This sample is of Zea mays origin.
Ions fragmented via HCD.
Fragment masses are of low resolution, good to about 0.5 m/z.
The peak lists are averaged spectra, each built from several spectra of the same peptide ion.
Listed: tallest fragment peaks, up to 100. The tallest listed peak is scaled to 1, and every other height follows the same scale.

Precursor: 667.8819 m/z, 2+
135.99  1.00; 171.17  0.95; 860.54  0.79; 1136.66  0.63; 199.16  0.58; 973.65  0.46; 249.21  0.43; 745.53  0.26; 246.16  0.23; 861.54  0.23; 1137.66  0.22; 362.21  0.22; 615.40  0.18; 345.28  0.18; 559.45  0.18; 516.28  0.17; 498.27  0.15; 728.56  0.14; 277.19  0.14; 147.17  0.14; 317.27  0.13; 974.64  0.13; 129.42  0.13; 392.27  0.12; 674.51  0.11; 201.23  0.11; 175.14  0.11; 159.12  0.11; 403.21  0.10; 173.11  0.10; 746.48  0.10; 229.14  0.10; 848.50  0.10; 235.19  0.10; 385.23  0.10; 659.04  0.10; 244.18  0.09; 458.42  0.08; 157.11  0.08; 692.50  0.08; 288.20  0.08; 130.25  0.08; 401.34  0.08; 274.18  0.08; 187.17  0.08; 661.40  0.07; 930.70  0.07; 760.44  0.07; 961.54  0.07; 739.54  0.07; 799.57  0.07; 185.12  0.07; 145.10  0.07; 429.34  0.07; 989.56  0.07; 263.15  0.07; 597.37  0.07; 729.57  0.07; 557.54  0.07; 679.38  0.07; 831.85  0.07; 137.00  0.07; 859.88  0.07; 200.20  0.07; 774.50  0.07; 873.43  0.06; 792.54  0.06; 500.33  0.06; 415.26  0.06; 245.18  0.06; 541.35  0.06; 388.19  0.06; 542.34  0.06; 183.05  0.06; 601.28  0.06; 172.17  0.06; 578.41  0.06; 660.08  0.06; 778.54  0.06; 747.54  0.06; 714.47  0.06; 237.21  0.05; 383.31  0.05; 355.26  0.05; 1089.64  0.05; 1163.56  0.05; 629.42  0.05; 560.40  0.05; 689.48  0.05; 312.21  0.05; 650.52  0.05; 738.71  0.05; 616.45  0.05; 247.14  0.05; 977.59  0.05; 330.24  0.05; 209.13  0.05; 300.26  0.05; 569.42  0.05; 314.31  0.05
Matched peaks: y1+ 147.17, y2+ 246.16, y3+ 345.28, y4+ 458.42, y5+ 559.45, y6+ 674.51, y7+ 745.53, y8+ 860.54, y9+ 973.65, y10+ 1136.66, b2+ 199.16, b3+ 362.21, b6+ 661.40, b10+ 1089.64, y2-NH3+ 229.14, y5-H2O+ 541.35, y7-NH3+ 728.56, a2+ 171.17, prec-H2O++ 659.04, immonium Y 135.99, y5+ iso1 560.40, y7-NH3+ iso1 729.57, y7+ iso1 746.48, y8+ iso1 861.54, y9+ iso1 974.64, y10+ iso1 1137.66
Best candidate: VVYLDADTIVVK (confident, 99%)
Calculated mass: 1333.7493 Da